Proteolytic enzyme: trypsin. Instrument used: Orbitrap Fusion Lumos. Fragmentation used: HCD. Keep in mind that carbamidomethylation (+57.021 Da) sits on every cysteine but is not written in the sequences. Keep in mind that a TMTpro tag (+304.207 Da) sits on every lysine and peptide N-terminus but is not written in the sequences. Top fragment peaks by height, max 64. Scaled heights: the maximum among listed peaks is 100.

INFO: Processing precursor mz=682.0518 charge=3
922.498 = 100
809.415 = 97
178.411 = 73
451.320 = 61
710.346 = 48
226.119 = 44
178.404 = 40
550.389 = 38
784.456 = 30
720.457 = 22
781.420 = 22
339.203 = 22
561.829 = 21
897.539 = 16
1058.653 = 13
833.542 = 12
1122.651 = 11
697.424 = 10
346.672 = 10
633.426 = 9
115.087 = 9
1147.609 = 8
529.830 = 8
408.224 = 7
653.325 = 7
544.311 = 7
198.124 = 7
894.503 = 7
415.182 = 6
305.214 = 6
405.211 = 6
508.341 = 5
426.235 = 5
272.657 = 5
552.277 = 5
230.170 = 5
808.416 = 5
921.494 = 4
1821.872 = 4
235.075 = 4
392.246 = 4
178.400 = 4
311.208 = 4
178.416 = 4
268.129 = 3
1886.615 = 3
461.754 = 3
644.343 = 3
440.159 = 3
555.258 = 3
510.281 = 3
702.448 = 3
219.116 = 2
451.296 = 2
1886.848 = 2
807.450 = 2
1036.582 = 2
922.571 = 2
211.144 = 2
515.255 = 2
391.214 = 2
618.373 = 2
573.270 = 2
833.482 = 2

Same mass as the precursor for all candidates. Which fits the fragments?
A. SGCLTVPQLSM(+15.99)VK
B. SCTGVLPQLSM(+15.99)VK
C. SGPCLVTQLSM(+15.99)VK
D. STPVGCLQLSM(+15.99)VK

The peptide is SCTGVLPQLSM(+15.99)VK (B). A count of matched b and y ions gives 10 for A, 15 for B, 7 for C and 7 for D.

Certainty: almost certain
Fragment ions: 451.320: y1, 550.389: y2, 697.424: y3, 784.456: y4, 897.539: y5, 1122.651: y7, 561.829: y7(2+), 618.373: y8(2+), 392.246: b1, 552.277: b2, 653.325: b3, 710.346: b4, 809.415: b5, 922.498: b6, 1147.609: b8, 633.426: y3-64, 720.457: y4-64, 833.542: y5-64, 1058.653: y7-64, 529.830: y7-64(2+), 781.420: a5, 894.503: a6, 198.124: int. PQ-28, 211.144: int. LP, 226.119: int. PQ, 235.075: int. SM(+15.99), 339.203: int. LPQ, 426.235: int. PQLS, 573.270: int. PQLSM(+15.99), 305.214: cleaved tag